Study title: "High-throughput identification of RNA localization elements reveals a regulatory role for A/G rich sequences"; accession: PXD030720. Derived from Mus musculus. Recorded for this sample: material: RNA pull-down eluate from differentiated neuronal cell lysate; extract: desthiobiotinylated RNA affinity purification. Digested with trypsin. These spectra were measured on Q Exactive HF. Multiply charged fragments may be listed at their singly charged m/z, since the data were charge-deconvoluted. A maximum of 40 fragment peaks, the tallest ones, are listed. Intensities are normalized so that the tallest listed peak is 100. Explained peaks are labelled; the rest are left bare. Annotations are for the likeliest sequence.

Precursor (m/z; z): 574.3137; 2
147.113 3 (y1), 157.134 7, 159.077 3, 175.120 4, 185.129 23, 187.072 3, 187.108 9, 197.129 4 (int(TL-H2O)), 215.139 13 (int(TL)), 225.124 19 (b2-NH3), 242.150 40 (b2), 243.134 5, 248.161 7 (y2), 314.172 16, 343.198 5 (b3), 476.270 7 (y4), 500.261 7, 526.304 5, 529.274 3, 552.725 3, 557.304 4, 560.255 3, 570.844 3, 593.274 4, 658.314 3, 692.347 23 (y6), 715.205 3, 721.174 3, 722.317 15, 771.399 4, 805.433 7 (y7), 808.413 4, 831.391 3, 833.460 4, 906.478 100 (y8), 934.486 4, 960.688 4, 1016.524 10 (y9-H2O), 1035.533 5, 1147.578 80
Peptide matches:
1) IQTLTDEVTK - 0.99
PTMs: none; Formula: C49H86N12O19; Error: -0.3 ppm; Matched intensity: 50%; Protein: Methionine--tRNA ligase, cytoplasmic (Mars1, Q68FL6); Protein's organism: Mus musculus; Precursor neutral mass: 1146.613 Da; Cleavage: one end was not made by the enzyme